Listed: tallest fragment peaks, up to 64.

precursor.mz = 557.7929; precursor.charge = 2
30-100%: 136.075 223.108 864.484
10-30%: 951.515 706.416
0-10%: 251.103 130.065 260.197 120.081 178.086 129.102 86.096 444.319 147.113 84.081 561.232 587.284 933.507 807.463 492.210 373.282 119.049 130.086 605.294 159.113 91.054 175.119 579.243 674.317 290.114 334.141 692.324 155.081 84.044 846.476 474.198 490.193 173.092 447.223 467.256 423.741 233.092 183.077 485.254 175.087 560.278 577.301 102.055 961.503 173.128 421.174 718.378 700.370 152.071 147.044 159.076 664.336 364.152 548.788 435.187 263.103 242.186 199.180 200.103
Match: YSGTFDAILK (99%)
Molecular formula: C52H79N11O16; Theoretical neutral mass: 1113.5706 Da; Error: +0.6 ppm; Share of listed intensity explained: 75%; Bond coverage: 8 of 9; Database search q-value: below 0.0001; Source protein: Peroxisomal nicotinamide adenine dinucleotide carrier (KIW84_063108, A0A9D4W6T9); Location: 307-316; Order not shown by the fragments: F5-D6
Identified fragments: 84.081 -> imm K-17; 86.096 -> imm L/I; 120.081 -> imm F; 129.102 -> y1-18; 130.086 -> y1-17; 136.075 -> imm Y; 147.113 -> y1; 159.076 -> internal GT; 223.108 -> a2; 233.092 -> b2-18; 242.186 -> y2-18; 251.103 -> b2; 260.197 -> y2; 263.103 -> internal FD; 290.114 -> b3-18; 334.141 -> internal FDA; 364.152 -> internal TFD; 373.282 -> y3; 421.174 -> internal GTFD; 423.741 -> y8-18^2; 435.187 -> internal TFDA; 444.319 -> y4; 447.223 -> internal FDAI; 467.256 -> y9-18^2; 548.788 -> precursor-18^2; 706.416 -> y6; 807.463 -> y7; 846.476 -> y8-18; 864.484 -> y8; 933.507 -> y9-18; 951.515 -> y9

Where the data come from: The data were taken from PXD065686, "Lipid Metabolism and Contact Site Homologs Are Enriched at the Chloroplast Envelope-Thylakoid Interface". Sample: Lathyrus oleraceus. Sample details: material: chloroplast membrane fraction; extract: sucrose gradient membrane fraction, in-gel tryptic digest. Protein cleavage by trypsin. Measurements were performed with Orbitrap Eclipse as the instrument.